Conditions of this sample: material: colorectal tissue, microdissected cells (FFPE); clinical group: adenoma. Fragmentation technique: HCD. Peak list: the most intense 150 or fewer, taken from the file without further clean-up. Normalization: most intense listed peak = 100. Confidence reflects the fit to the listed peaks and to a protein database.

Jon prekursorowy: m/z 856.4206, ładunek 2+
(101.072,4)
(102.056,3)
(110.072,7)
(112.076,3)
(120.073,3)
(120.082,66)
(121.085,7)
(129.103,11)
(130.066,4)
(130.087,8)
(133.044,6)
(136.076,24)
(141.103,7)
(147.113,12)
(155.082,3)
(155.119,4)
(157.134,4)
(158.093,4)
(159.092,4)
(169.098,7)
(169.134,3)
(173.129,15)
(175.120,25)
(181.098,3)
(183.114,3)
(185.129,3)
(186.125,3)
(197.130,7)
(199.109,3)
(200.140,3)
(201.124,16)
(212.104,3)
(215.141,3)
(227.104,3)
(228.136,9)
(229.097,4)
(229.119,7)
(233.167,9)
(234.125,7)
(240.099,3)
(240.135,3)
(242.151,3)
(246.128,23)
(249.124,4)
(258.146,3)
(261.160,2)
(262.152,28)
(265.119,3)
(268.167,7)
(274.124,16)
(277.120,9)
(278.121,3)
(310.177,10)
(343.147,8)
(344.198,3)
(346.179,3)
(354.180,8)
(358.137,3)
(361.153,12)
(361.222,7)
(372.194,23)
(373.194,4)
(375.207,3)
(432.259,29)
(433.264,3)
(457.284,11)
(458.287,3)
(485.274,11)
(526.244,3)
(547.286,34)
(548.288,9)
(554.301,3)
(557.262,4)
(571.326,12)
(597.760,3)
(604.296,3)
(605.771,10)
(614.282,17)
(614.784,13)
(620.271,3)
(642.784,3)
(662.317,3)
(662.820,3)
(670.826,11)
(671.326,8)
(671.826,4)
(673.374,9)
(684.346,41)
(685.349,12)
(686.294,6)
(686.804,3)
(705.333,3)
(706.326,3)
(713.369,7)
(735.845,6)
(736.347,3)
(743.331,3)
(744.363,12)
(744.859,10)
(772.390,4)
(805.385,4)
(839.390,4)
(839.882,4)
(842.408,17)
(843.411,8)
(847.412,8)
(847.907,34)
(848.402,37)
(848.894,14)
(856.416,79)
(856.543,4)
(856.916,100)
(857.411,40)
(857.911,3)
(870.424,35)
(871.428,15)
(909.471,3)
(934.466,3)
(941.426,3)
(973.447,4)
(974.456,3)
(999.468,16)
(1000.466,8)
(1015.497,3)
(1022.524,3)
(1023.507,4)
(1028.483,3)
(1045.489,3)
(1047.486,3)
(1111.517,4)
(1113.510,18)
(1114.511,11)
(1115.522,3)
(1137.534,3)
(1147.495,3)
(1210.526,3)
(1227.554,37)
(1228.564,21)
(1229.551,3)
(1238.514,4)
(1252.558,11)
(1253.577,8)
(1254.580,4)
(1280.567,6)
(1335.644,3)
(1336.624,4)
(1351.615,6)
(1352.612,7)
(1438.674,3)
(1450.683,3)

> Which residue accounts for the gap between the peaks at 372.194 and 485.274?
For a gap of 113.080, the match is leucine or isoleucine (L/I), with residue mass 113.084.

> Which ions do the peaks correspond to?
101.072 = Q immonium | 102.056 = E immonium | 110.072 = H immonium | 120.082 = F immonium | 121.085 = F immonium iso1 | 158.093 = y1-NH3 | 159.092 = W immonium | 175.120 = y1 | 197.130 = a2 | 200.140 = internal IN-CO | 228.136 = internal IN | 233.167 = internal IF-CO | 240.135 = internal AVS-H2O | 258.146 = internal AVS | 261.160 = internal IF | 262.152 = y2 | 344.198 = a3 | 354.180 = b3-H2O | 358.137 = internal NNE | 361.222 = y3 | 372.194 = b3 | 373.194 = b3 iso1 | 375.207 = internal FIN | 432.259 = y4 | 433.264 = y4 iso1 | 457.284 = a4 | 458.287 = a4 iso1 | 485.274 = b4 | 547.286 = y5 | 548.288 = y5 iso1 | 557.262 = y9^2+ | 605.771 = y10-NH3^2+ | 614.282 = y10^2+ | 614.784 = y10^2+ iso1 | 662.317 = y11-NH3^2+ | 662.820 = y11-NH3^2+ iso1 | 670.826 = y11^2+ | 671.326 = y11^2+ iso1 | 671.826 = y11^2+ iso2 | 684.346 = y6 | 685.349 = y6 iso1 | 713.369 = b6 | 735.845 = y12-NH3^2+ | 736.347 = y12-NH3^2+ iso1 | 744.363 = y12^2+ | 744.859 = y12^2+ iso1 | 842.408 = b7 | 843.411 = b7 iso1 | 847.412 = p-H2O^2+ | 847.907 = p-NH3^2+ | 848.402 = p-NH3^2+ iso1 | 856.416 = p^2+ | 856.916 = p^2+ iso1 | 857.411 = p^2+ iso2 | 857.911 = p^2+ iso3 | 870.424 = y7 | 871.428 = y7 iso1 | 999.468 = y8 | 1000.466 = y8 iso1 | 1028.483 = b8 | 1113.510 = y9 | 1114.511 = y9 iso1 | 1115.522 = y9 iso2 | 1210.526 = y10-NH3 | 1227.554 = y10 | 1228.564 = y10 iso1 | 1280.567 = b10 | 1351.615 = b11 | 1352.612 = b11 iso1 | 1450.683 = b12

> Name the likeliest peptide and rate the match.
* (pyro)-QIFINNEWHDAVSR	0.99

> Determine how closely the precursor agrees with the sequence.
Taking 856.4130 as the calculated m/z, the error equals +8.9 ppm.